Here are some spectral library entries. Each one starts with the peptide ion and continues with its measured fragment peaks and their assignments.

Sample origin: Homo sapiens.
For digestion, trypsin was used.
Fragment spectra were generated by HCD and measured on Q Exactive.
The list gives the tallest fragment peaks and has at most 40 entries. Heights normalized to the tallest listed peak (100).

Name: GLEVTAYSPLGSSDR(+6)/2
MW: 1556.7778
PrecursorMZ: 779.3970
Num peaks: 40
102.0551 8 imm. E
110.0718 12
120.0814 18
136.0759 24 imm. Y
143.1180 42 a2
171.1131 77 b2
181.1396 26 y1
201.1235 22 int(VT)
229.1184 9 int(EV)
232.7900 8
243.1356 8 int(LE)
254.1504 12
264.6696 9
278.1161 9
300.1566 55 b3
317.9842 9
371.2285 8
454.2270 14
500.2673 10 b5
527.2534 11 y5
640.3405 9 y6
679.8600 23
680.3709 10
737.3925 60 y7
745.4265 20
824.4213 67 y8
826.4342 8
840.4525 15
934.4742 10
939.5302 16
945.5495 10
987.4889 100 y9
988.4799 27
1058.5278 60 y10
1059.5114 21
1124.5645 10
1159.5691 80 y11
1206.6118 10
1258.6145 15
1259.6256 16
Probability: 99%

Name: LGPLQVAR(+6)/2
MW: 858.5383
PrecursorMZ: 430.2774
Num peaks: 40
101.0716 6 imm. Q
120.0813 19
127.0871 16 int(GP-CO)
129.1027 5
136.0762 26
143.1184 22 a2
147.1135 6
155.0820 22 int(GP)
155.1277 5
159.0928 6
170.0609 6
171.1134 16 b2
173.1293 4
175.1196 4
181.1396 18 y1
183.1497 46 int(PL-CO)
199.1814 7
208.9540 13
210.9506 8
211.1446 19 int(PL)
233.1650 4
252.1773 16 y2
268.1653 10 b3
339.2037 7 int(PLQ)
345.2244 80 y6++
351.2464 32 y3
353.2547 5
357.2511 9
373.7355 11 y7++
413.0777 6
461.2926 4 y4-H2O
462.2805 12 y4-NH3
476.2817 5
479.3047 100 y4
525.3411 5
567.3513 4
592.3894 68 y5
674.3792 8
689.4408 43 y6
746.4641 60 y7
Probability: 99%

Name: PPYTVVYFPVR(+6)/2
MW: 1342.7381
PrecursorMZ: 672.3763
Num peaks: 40
120.0811 14 imm. F
126.0553 26
136.0759 60 imm. Y
143.0817 13
167.1182 12 a2
181.1392 42 y1
195.1132 16 b2
197.1288 11 int(PV)
202.0825 35
214.1189 38
233.1287 68 int(PY-CO)
245.1288 13 int(FP)
261.1237 46 int(PY)
285.1921 20
313.1873 24
327.2032 10
344.1608 17 int(PYT-H2O)
358.1760 17 b3
360.2340 24 y3-NH3
362.1709 33 int(PYT)
377.2606 20 y3
443.2296 12
459.2245 14 b4
461.2397 13 int(PYTV)
493.3189 13
524.3300 26 y4
558.2911 11 b5
614.8449 15 y10-H2O++
623.8505 16 y10++
657.3617 10 b6
663.3719 10 p-H2O++
687.3925 70 y5
785.4860 13
786.4617 96 y6
885.5305 56 y7
917.5523 77
986.5779 100 y8
1029.6105 29
1149.6410 67 y9
1246.6949 73 y10
Probability: 99%

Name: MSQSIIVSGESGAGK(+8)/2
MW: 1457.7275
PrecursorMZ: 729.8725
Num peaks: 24
101.0714 34 imm. Q
104.0533 38 imm. M
159.2813 13
175.8438 11
177.5701 11
216.0986 27 int(SQ)
243.9447 12
281.0298 10
314.1530 11
318.4256 11
329.1276 16 b3-H2O
340.2082 18 y4
409.0215 11
416.1577 31 b4-H2O
434.1661 18 b4
529.2405 20 b5-H2O
613.3034 31 y7
680.9035 16
700.3408 59 y8
799.4080 52 y9
912.4922 100 y10
913.4833 35
1025.5712 17 y11
1112.5851 29 y12
Probability: 99%

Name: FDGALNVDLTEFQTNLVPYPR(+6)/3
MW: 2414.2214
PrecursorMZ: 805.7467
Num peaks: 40
101.0716 10 imm. Q
102.0554 5 imm. E
120.0813 49 imm. F
136.0762 6 imm. Y
181.1394 4 y1
183.1494 4
201.1236 5
214.1185 4 int(NV)
216.0983 8 int(TN)
228.1350 4 int(LN)
233.1295 4
244.0930 6 int(DGA)
261.1655 11 y2-NH3
263.1024 6 b2
269.6582 7 y4++
276.1320 8
278.1921 16 y2
311.1390 7
320.1252 12 b3
329.1829 6 int(TNL)
363.1672 7 a4
391.1609 8 b4
424.2242 4 y3-NH3
441.2567 5 y3
504.2443 4 b5
538.3087 100 y4
551.3544 7
573.2710 5
601.2640 6 b6-NH3
637.3773 36 y5
700.3259 4 b7-NH3
717.3600 8 b7
750.4623 14 y6
864.5059 17 y7
965.5535 21 y8
1076.5774 5 y9-NH3
1088.5670 4
1093.5907 5
1175.5530 6 b11
1223.6609 4 y10-NH3
Probability: 99%